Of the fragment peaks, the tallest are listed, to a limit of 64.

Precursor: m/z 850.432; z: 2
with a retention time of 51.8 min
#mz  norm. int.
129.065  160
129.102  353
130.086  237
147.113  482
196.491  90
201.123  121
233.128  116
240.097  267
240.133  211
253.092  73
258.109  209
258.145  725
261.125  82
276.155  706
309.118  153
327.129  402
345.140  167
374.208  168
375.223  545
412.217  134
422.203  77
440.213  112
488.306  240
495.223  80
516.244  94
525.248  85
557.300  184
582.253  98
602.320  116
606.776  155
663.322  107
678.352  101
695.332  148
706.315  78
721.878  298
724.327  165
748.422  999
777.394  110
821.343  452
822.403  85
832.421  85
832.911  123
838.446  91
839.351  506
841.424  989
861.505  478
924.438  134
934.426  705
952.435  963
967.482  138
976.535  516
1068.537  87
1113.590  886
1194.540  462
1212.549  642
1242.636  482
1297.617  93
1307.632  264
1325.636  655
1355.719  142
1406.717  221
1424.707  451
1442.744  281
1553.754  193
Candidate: EQSLEHDLPYLVEK
Est. probability: 0.99
Next best: none in contention
Theoretical neutral mass: 1698.8465 Da | Matched intensity: 89% | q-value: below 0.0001 | Taxon: Sordaria macrospora | Neutral mass: 1698.849 Da | Order not shown by the fragments: E1-Q2
Peak annotations: 147.113 y1 +K, 276.155 y2 +E, 375.223 y3 +V, 488.306 y4 +L, 748.422 y6 +PY, 861.505 y7 +L, 976.535 y8 +D, 1113.590 y9 +H, 557.300 y9++, 1242.636 y10 +E, 1355.719 y11 +L, 1442.744 y12 +S, 721.878 y12++, 258.109 b2 +EQ, 345.140 b3 +S, 724.327 b6 +LEH, 839.351 b7 +D, 952.435 b8 +L, 525.248 b9++ +P, 1212.549 b10 +Y, 606.776 b10++, 1325.636 b11 +L, 663.322 b11++, 1424.707 b12 +V, 1553.754 b13 +E, 129.102 y1-H2O, 130.086 y1-NH3, 258.145 y2-H2O, 777.394 y13-NH3++, 240.097 b2-H2O, 327.129 b3-H2O, 440.213 b4-H2O, 706.315 b6-H2O, 821.343 b7-H2O, 934.426 b8-H2O, 516.244 b9-H2O++, 1194.540 b10-H2O, 1307.632 b11-H2O, 924.438 a8, 841.424 p-H2O++, 201.123 internal SL, 233.128 internal PY-CO, 253.092 internal HD, 261.125 internal PY, 374.208 internal LPY, 495.223 internal LEHD, 602.320 internal PYLVE

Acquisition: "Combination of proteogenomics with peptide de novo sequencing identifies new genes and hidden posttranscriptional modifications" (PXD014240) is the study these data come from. The sample comes from Sordaria macrospora. Experimental condition: strain: R19027 (wild type); genotype: wild type; genome: PRJNA391581; material: mycelium; time: 7 days; medium: BMM liquid medium; method: trypsin digestion, pH 8. The digest was prepared with trypsin.